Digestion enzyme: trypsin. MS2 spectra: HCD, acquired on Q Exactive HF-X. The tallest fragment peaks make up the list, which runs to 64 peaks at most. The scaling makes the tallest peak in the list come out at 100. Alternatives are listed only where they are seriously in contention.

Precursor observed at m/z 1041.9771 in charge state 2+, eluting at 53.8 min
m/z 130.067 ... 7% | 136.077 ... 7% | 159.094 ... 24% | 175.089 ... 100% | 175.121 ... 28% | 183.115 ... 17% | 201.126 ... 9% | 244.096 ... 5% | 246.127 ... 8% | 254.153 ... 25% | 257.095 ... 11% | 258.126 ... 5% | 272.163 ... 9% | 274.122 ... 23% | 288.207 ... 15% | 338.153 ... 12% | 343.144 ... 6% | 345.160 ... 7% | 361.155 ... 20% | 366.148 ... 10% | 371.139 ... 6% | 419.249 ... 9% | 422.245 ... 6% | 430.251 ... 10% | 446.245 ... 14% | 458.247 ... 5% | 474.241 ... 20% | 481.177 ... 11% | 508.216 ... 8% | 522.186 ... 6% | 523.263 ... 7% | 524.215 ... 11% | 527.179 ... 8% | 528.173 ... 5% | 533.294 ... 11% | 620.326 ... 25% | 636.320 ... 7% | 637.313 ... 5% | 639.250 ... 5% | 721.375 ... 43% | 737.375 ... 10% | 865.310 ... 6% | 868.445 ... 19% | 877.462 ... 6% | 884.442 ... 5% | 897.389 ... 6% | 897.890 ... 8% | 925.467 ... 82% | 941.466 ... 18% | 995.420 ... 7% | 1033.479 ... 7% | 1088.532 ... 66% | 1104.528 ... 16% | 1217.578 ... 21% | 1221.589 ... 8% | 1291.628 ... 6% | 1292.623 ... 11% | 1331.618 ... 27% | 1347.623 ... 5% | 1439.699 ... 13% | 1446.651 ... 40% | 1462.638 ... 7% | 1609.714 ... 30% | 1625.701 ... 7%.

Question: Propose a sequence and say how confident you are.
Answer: ISAW(ox)YDNEYGFTSNMIR, 99%

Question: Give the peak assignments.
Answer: 175.121 y1+, 288.207 y2+, 419.249 y3+, 533.294 y4+, 620.326 y5+, 721.375 y6+, 868.445 y7+, 925.467 y8+, 1088.532 y9+, 1217.578 y10+, 1331.618 y11+, 1446.651 y12+, 1609.714 y13+, 201.126 b2+, 272.163 b3+, 474.241 b4+, 995.420 b8+, 897.389 y14-H2O++, 897.890 y14-NH3++, 183.115 b2-H2O+, 254.153 b3-H2O+, 446.245 a4+, 244.096 internal NE, 246.127 internal AW(ox)-CO, 274.122 internal AW(ox), 338.153 internal W(ox)Y-CO, 343.144 internal SAW(ox)-H2O, 361.155 internal SAW(ox), 366.148 internal W(ox)Y, 481.177 internal W(ox)YD, 522.186 internal YDNE, 136.077 Imm-Y, 159.094 Imm-W

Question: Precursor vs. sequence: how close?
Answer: Error in ppm: +11.7 (calculated m/z 1041.9649).

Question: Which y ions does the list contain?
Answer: y1, y2, y3, y4, y5, y6, y7, y8, y9, y10, y11, y12 and y13.

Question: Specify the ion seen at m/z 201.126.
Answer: Peak m/z 201.126 -> b2+: the first 2 residues (IS), charge 1+.

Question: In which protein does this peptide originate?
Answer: Glyceraldehyde-3-phosphate dehydrogenase (gap, A0AB35FY40, Leuconostoc gelidum), residues 314 to 330 (other genes whose proteins hold it: 1).